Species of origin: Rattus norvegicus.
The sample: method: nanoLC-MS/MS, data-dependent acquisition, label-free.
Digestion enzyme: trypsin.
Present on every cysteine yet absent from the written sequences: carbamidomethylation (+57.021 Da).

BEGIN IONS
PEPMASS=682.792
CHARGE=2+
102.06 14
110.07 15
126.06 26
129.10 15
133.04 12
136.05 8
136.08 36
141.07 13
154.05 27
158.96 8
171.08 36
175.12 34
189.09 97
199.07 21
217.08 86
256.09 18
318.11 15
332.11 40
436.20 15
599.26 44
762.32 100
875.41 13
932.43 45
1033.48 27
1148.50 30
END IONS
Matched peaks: 175.12 y1 +R | 436.20 y3 +CT | 599.26 y4 +Y | 762.32 y5 +Y | 875.41 y6 +I | 932.43 y7 +G | 1033.48 y8 +T | 1148.50 y9 +D | 217.08 b2 +SE | 332.11 b3 +D | 199.07 b2-H2O | 189.09 a2 | 102.06 imm. E | 133.04 imm. C(cam) | 136.08 imm. Y
Sequence: SEDTGIYYCTR
Conf.: 99%
Next best: none
Chemical formula: C57H85N15O22S
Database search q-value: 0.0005